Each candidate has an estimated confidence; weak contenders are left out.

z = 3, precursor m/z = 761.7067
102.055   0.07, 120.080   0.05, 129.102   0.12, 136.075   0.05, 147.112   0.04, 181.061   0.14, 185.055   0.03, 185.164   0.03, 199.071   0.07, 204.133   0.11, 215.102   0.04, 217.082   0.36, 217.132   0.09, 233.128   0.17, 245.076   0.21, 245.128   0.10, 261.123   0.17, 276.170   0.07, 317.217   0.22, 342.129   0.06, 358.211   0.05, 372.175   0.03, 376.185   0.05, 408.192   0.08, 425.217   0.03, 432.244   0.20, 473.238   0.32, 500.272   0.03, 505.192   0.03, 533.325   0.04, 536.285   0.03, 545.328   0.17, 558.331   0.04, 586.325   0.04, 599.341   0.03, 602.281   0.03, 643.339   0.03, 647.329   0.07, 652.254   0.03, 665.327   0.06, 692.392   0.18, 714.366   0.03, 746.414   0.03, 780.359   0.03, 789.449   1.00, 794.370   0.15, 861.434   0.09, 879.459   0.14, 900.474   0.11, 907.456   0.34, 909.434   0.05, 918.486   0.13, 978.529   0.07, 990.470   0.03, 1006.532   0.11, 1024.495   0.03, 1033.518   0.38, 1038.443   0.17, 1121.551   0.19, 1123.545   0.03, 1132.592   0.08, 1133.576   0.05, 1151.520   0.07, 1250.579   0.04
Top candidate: DEPYFKEELVDEPFLDLGK, firm, 99%
Modifications: none
Monoisotopic mass: 2282.0994 Da
Explained intensity: 76%
Cleavages seen: 16 of 18
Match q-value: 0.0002
Observed mass: 2282.098 Da
Residues the ladder does not order: D1-E2
Interpreted peaks:
* 147.112 = y1
* 204.133 = y2
* 317.217 = y3
* 432.244 = y4
* 545.328 = y5
* 692.392 = y6
* 789.449 = y7
* 918.486 = y8
* 1033.518 = y9
* 1132.592 = y10
* 245.076 = b2
* 342.129 = b3
* 505.192 = b4
* 652.254 = b5
* 780.359 = b6
* 1038.443 = b8
* 1151.520 = b9
* 1250.579 = b10
* 129.102 = y1-H2O
* 900.474 = y8-H2O
* 217.082 = a2
* 215.102 = internal-VD
* 217.132 = internal-PF-CO
* 233.128 = internal-PY-CO
* 245.128 = internal-PF
* 261.123 = internal-PY
* 276.170 = internal-FK
* 358.211 = internal-PFL
* 372.175 = internal-EEL
* 376.185 = internal-FLD
* 408.192 = internal-PYF
* 473.238 = internal-PFLD
* 500.272 = internal-KEEL
* 536.285 = internal-PYFK
* 586.325 = internal-PFLDL
* 643.339 = internal-PFLDLG
* 665.327 = internal-PYFKE
* 794.370 = internal-PYFKEE
* 102.055 = E immonium
* 120.080 = F immonium
* 136.075 = Y immonium

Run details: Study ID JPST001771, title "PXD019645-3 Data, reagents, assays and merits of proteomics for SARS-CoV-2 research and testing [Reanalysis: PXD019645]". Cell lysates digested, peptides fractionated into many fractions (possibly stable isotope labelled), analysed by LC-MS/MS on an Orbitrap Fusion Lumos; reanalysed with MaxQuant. Recorded for this sample: material: cells. Proteins were proteolysed with trypsin. MS/MS acquired on Orbitrap Fusion Lumos.